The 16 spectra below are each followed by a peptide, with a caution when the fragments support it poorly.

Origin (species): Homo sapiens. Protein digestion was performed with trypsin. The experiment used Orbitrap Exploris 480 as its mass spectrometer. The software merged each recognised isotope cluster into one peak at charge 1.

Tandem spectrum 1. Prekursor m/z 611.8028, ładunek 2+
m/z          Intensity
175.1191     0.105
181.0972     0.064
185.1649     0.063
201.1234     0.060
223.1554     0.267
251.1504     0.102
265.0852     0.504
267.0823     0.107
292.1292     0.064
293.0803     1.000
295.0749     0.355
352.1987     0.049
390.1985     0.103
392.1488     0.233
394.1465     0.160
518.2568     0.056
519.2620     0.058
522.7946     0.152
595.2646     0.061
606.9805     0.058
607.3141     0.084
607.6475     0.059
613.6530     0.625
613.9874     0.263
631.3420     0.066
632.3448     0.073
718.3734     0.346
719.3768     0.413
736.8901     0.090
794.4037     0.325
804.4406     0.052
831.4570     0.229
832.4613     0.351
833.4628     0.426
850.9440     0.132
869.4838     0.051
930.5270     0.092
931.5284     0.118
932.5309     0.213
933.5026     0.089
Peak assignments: 390.1985 y3, 518.2568 y4, 631.3420 y5, 718.3734 y6, 831.4570 y7, 930.5270 y8, 293.0803 b2, 392.1488 b3, 265.0852 a2
Best match: M(+31.99)EVISLQNEK, 0.85
Modifications: dioxidation on M1; Calculated mass: 1221.5911 Da; Mass error: -0.0 ppm; Bond coverage: 6 of 9; Protein: DNA repair protein RAD50 (RAD50, Q92878); Protein's organism: Homo sapiens

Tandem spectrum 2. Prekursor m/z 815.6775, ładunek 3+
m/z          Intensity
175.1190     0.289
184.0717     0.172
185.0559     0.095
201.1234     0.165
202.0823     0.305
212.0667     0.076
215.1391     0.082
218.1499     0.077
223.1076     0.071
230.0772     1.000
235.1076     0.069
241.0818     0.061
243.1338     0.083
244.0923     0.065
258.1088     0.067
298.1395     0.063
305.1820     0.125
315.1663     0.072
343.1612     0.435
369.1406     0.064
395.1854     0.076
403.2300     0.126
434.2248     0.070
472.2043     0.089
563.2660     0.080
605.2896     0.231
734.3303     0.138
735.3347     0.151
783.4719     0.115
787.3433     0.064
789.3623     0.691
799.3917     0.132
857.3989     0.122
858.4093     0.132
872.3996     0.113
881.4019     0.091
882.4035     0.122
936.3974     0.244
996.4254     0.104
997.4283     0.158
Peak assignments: 218.1499 y2, 305.1820 y3, 434.2248 y4, 563.2660 y5, 789.3623 y7, 395.1854 y7++, 936.3974 y8, 230.0772 b2, 343.1612 b3, 472.2043 b4, 201.1234 y2-NH3, 872.3996 y8-CH4SO, 212.0667 b2-H2O, 202.0823 a2, 315.1663 a3, 215.1391 TL internal, 243.1338 IE internal, 258.1088 QE internal
Best match: NDIEEQETLLGTIM(+15.99)PEEESAK plus an iron(III) ion in place of three protons (+52.911 Da), site not determined, 0.40

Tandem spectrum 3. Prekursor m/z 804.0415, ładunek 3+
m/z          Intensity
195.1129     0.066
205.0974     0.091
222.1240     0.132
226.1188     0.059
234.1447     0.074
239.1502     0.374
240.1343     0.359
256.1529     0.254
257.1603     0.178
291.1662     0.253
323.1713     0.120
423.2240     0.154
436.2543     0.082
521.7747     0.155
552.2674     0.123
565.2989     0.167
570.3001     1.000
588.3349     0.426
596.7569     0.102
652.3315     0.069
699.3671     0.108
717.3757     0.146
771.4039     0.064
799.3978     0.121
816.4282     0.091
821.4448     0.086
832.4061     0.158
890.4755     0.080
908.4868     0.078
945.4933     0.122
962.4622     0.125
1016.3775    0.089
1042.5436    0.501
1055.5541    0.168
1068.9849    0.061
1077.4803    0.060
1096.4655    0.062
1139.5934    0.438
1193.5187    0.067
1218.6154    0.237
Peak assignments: none
Best match: none found

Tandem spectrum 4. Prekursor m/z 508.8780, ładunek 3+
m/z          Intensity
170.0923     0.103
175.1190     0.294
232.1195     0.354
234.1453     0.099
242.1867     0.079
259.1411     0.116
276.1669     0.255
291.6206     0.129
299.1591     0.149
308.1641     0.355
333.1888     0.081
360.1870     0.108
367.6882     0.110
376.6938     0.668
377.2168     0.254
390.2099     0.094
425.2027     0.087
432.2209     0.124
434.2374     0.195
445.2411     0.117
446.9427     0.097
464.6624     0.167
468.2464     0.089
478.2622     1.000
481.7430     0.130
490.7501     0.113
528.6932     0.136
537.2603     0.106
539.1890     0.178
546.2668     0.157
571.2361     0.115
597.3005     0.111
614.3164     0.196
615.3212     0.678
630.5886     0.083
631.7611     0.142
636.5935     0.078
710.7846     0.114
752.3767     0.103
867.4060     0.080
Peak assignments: none
Best match: not identified

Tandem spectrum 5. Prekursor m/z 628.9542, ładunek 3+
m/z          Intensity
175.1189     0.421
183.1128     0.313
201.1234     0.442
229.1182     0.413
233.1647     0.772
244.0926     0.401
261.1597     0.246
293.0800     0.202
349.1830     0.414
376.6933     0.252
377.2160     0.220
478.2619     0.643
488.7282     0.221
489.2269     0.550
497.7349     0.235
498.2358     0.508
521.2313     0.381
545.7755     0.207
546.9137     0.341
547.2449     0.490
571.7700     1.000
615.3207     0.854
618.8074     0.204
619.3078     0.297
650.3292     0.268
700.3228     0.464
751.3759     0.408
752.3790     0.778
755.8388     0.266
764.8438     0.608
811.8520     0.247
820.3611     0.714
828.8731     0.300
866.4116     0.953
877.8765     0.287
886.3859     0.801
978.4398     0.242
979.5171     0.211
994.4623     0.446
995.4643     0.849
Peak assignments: 175.1189 y1, 377.2160 y3, 478.2619 y4, 615.3207 y5, 752.3790 y6, 376.6933 y6++, 618.8074 y10++, 700.3228 y11++, 764.8438 y12++, 828.8731 y13++, 886.3859 y14++, 229.1182 b2, 545.7755 y9-NH3++, 755.8388 y12-H2O++, 820.3611 y13-NH3++, 877.8765 y14-NH3++, 201.1234 a2, 244.0926 DQ internal, 293.0800 EM(+31.99) internal, 619.3078 y10++ isotope
Best match: LDQEM(+31.99)EQLNHHTTTR, 0.90
Modifications: dioxidation on M5; Calculated mass: 1883.8432 Da; Mass error: -1.3 ppm; Bond coverage: 10 of 14; Protein: DNA repair protein RAD50 (RAD50, Q92878); Protein's organism: Homo sapiens

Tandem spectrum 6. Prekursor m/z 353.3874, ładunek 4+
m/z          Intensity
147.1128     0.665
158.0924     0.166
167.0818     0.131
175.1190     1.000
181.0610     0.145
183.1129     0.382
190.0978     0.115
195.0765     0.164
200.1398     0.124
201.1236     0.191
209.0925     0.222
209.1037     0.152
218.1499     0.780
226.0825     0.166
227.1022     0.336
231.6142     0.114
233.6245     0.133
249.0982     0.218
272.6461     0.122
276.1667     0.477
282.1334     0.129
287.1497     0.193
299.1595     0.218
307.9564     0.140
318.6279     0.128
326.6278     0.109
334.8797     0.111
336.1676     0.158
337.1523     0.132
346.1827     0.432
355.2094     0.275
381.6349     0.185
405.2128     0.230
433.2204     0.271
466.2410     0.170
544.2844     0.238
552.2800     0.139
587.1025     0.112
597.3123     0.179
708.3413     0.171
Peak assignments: 147.1128 y1, 218.1499 y2, 355.2094 y3, 597.3123 y5, 299.1595 y5++, 587.1025 b4, 200.1398 y2-H2O, 201.1236 y2-NH3, 466.2410 y4-NH3, 233.6245 y4-NH3++, 708.3413 y6-NH3
Best match: QEM(+15.99)EVQNQHAK + an iron(III) ion in place of three protons (+52.911 Da) (site open), 0.90
Protein: Nibrin (NBN, O60934); Protein's organism: Homo sapiens

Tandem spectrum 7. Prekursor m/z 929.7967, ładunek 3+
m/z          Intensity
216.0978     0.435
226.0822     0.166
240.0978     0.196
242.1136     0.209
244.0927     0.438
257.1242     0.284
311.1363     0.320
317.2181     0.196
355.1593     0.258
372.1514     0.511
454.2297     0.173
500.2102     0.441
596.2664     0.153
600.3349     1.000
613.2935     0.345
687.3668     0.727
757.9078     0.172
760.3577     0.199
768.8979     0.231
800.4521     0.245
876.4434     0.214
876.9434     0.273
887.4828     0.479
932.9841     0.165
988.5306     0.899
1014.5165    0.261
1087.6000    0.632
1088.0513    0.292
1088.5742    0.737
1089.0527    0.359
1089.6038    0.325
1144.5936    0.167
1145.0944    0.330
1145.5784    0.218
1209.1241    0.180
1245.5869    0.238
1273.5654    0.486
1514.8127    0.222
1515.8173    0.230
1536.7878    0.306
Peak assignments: none
Best match: unidentified

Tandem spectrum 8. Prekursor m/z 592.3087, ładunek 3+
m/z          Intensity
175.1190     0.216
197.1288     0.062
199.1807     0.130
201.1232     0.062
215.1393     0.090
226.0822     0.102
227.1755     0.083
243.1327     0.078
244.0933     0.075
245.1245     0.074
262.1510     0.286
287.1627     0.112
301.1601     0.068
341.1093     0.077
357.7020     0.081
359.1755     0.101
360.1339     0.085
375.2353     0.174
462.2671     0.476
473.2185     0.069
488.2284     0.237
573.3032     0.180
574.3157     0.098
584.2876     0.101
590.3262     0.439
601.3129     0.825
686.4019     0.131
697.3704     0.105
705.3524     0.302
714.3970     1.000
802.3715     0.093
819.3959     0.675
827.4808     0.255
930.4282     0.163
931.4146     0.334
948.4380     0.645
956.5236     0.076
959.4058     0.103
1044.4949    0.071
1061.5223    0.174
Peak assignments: 175.1190 y1, 262.1510 y2, 375.2353 y3, 462.2671 y4, 590.3262 y5, 705.3524 y6, 819.3959 y7, 948.4380 y8, 1061.5223 y9, 488.2284 b4, 601.3129 b5, 301.1601 b5++, 714.3970 b6, 357.7020 b6++, 827.4808 b7, 956.5236 b8, 245.1245 y2-NH3, 573.3032 y5-NH3, 802.3715 y7-NH3, 930.4282 y8-H2O, 931.4146 y8-NH3, 1044.4949 y9-NH3, 584.2876 b5-NH3, 697.3704 b6-NH3, 686.4019 a6, 199.1807 IL-CO internal, 201.1232 SI internal, 215.1393 IE-CO internal, 226.0822 EN-H2O internal, 227.1755 IL internal, 243.1327 IE internal, 244.0933 EN internal, 359.1755 C(+71.04)AI internal, 360.1339 NC(+71.04)A internal, 473.2185 NC(+71.04)AI internal
Best match: KNC(+71.04)AILIENDQSISR, 0.70

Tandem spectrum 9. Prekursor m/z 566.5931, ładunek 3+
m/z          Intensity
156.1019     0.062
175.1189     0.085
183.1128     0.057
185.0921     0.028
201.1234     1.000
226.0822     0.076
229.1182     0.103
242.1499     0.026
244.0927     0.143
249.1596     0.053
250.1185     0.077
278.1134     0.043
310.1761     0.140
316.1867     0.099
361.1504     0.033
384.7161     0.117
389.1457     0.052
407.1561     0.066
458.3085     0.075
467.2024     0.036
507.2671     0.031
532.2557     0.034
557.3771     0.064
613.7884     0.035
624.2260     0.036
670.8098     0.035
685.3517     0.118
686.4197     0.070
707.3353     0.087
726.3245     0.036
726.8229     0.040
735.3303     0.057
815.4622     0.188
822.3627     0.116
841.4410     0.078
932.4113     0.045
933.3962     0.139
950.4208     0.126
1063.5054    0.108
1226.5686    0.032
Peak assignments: 310.1761 y2, 707.3353 y6, 822.3627 y7, 950.4208 y8, 1063.5054 y9, 532.2557 y9++, 1226.5686 y10, 613.7884 y10++, 670.8098 y11++, 735.3303 y12++, 229.1182 b2, 932.4113 y8-H2O, 933.3962 y8-NH3, 467.2024 y8-NH3++, 726.3245 y12-H2O++, 726.8229 y12-NH3++, 201.1234 a2, 226.0822 EN-H2O internal, 242.1499 IQ internal, 244.0927 EN internal, 250.1185 NY-CO internal, 278.1134 NY internal, 389.1457 ENY-H2O internal, 407.1561 ENY internal
Best match: DIENYIQDGKD(-18.01)DYK, 0.40; DIENYIQDGKDD(-18.01)YK, 0.40; DIENYIQD(-18.01)GKDDYK, 0.05
Protein: DNA repair protein RAD50 (RAD50, Q92878); Protein's organism: Homo sapiens

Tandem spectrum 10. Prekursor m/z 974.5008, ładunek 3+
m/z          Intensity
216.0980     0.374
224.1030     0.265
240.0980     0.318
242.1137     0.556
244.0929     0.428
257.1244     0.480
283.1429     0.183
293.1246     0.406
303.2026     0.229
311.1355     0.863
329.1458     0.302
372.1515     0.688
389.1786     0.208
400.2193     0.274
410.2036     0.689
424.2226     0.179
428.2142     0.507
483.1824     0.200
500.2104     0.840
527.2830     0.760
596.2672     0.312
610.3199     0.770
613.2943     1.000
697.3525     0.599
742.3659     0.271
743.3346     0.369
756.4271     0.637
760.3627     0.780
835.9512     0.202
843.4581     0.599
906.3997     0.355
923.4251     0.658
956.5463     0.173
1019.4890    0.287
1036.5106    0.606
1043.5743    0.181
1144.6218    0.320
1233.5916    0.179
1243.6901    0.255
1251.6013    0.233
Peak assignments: 303.2026 y2, 756.4271 y7, 843.4581 y8, 956.5463 y9, 1043.5743 y10, 1144.6218 y11, 1243.6901 y12, 835.9512 y17++, 244.0929 b2, 372.1515 b3, 500.2104 b4, 613.2943 b5, 760.3627 b6, 923.4251 b7, 1036.5106 b8, 1251.6013 b10, 483.1824 b4-NH3, 596.2672 b5-NH3, 743.3346 b6-NH3, 906.3997 b7-NH3, 1019.4890 b8-NH3, 1233.5916 b10-H2O, 216.0980 a2, 224.1030 PGS-H2O internal, 242.1137 PGS internal, 257.1244 QQ internal, 283.1429 QPG internal, 329.1458 PGSS internal, 424.2226 LFY internal, 428.2142 PGSSV internal, 527.2830 PGSSVV internal, 610.3199 PGEAVK(+27.99) internal
Best match: NEQQLFYISQPGSSVVTSLSPGEAVK(+27.99)K, 0.90
Modifications: formylation on K26; Calculated mass: 2920.4818 Da; Mass error: -0.4 ppm; Bond coverage: 15 of 26; Protein: Double-strand break repair protein MRE11 (MRE11, P49959); Protein's organism: Homo sapiens

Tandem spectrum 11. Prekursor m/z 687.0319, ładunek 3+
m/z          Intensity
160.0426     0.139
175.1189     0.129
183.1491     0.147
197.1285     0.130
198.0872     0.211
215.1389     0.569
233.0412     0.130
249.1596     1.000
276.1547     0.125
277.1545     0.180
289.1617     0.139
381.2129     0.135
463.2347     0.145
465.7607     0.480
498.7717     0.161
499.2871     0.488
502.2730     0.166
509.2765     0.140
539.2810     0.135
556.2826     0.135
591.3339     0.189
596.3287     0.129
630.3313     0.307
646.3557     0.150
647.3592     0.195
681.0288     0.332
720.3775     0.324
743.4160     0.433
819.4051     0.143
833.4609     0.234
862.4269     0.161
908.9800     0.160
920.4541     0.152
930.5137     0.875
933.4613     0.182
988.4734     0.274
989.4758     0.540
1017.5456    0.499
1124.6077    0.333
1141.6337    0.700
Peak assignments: 276.1547 y2, 591.3339 y5, 720.3775 y6, 833.4609 y7, 930.5137 y8, 465.7607 y8++, 1017.5456 y9, 509.2765 y9++, 908.9800 y16++, 539.2810 b5-H2O, 463.2347 b8-H2O++, 556.2826 b10-H2O++, 215.1389 a2, 681.0288 precursor-H2O+++
Best match: EIKDAKEQ(+0.98)VSPLETTLEK, 0.80

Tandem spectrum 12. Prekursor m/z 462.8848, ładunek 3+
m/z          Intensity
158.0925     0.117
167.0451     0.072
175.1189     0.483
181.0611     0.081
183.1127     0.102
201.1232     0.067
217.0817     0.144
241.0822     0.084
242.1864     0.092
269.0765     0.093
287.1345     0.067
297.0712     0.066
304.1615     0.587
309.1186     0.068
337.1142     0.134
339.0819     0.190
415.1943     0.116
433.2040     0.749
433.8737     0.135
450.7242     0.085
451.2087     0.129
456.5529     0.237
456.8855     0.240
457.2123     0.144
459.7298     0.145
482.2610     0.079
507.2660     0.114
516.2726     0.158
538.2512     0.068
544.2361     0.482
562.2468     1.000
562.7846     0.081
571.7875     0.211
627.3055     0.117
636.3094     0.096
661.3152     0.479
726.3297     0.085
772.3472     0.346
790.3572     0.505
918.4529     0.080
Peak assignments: 175.1189 y1, 304.1615 y2, 433.2040 y3, 562.2468 y4, 661.3152 y5, 790.3572 y6, 918.4529 y7, 459.7298 y7++, 516.2726 y8++, 726.3297 b6, 158.0925 y1-NH3, 287.1345 y2-NH3, 415.1943 y3-H2O, 544.2361 y4-H2O, 772.3472 y6-H2O, 450.7242 y7-H2O++, 507.2660 y8-H2O++, 571.7875 y9-H2O++, 636.3094 y10-H2O++, 339.0819 b3-NH3, 456.8855 precursor-H2O+++, 457.2123 precursor-NH3+++, 242.1864 LK internal
Best match: N(-17.03)EELKEVEEER, 0.70

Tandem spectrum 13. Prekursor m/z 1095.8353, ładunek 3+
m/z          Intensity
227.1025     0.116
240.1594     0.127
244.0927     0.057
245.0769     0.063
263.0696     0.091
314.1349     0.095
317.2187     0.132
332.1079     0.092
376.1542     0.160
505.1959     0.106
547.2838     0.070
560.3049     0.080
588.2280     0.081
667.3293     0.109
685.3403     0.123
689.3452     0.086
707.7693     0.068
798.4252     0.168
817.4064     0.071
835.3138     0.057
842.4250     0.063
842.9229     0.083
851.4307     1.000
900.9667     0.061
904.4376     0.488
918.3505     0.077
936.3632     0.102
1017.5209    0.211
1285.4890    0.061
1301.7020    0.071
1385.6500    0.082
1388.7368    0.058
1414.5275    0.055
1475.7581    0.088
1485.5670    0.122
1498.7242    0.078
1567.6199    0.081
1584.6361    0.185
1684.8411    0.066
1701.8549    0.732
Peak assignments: none
Best match: none found

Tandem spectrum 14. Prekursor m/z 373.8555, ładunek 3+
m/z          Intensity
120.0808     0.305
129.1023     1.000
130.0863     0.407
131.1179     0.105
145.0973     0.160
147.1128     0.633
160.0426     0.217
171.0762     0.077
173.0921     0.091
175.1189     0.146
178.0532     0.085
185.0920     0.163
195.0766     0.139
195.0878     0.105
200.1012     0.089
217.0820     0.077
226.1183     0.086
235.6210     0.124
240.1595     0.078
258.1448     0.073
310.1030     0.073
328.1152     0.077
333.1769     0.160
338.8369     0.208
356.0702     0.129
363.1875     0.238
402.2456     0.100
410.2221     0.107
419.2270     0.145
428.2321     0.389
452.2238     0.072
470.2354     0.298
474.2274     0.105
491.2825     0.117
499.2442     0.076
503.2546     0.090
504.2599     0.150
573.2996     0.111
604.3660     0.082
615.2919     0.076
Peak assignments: 147.1128 y1, 363.1875 y3, 491.2825 y4, 604.3660 y5, 129.1023 y1-H2O, 130.0863 y1-NH3, 258.1448 y2-H2O, 173.0921 y3-H2O++, 171.0762 b2-H2O, 310.1030 TN(-17.03)E-H2O internal, 328.1152 TN(-17.03)E internal
Best match: STTN(-17.03)ELKSEK, 0.35

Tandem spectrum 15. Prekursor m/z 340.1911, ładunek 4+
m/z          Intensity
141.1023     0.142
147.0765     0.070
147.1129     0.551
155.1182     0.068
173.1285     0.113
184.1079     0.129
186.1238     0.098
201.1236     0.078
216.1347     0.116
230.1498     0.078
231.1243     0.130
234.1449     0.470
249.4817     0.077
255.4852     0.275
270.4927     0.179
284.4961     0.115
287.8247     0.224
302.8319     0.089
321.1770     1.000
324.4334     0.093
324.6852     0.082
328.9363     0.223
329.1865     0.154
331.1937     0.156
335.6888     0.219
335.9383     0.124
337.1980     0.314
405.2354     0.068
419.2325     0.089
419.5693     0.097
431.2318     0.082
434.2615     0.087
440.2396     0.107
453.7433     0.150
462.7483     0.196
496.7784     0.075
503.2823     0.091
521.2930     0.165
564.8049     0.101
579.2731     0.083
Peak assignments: 147.1129 y1, 234.1449 y2, 321.1770 y3, 434.2615 y4, 521.2930 y5, 564.8049 y10++, 419.5693 y11+++, 230.1498 b2, 184.1079 b3++, 419.2325 b7++, 462.7483 b8++, 216.1347 y2-H2O, 503.2823 y5-H2O, 453.7433 b8-H2O++, 335.6888 precursor-H2O++++, 335.9383 precursor-NH3++++, 173.1285 SL-CO internal, 201.1236 SL internal
Best match: TKHGEK(+57.02)VSLSSK, 0.45; TKH(+57.02)GEKVSLSSK, 0.15; TKHGE(+57.02)KVSLSSK, 0.05

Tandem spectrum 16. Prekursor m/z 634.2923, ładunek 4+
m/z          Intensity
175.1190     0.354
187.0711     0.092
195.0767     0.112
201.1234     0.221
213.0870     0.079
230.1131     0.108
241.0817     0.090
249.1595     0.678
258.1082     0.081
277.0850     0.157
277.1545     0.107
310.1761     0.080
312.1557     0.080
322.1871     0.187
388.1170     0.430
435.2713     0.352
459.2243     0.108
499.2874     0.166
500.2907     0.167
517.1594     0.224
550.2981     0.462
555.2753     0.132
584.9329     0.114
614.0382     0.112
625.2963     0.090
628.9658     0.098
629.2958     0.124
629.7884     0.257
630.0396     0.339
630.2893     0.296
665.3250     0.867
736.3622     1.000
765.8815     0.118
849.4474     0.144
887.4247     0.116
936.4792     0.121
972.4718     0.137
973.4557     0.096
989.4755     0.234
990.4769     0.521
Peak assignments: 175.1190 y1, 322.1871 y2, 435.2713 y3, 550.2981 y4, 665.3250 y5, 736.3622 y6, 849.4474 y7, 936.4792 y8, 765.8815 y13++, 887.4247 y15++, 258.1082 b2, 241.0817 b2-NH3, 388.1170 b3-NH3, 517.1594 b4-NH3, 230.1131 a2, 629.7884 precursor-H2O++++, 630.0396 precursor-NH3++++, 187.0711 AD internal, 201.1234 SL internal, 277.0850 EM(+15.99) internal, 630.2893 precursor-NH3++++ isotope
Best match: QEM(+15.99)EVQN(+0.98)QHAKEESLADDLFR, 0.60; QEM(+15.99)EVQNQ(+0.98)HAKEESLADDLFR, 0.25; Q(+0.98)EM(+15.99)EVQNQHAKEESLADDLFR, 0.05
Protein: Nibrin (NBN, O60934); Protein's organism: Homo sapiens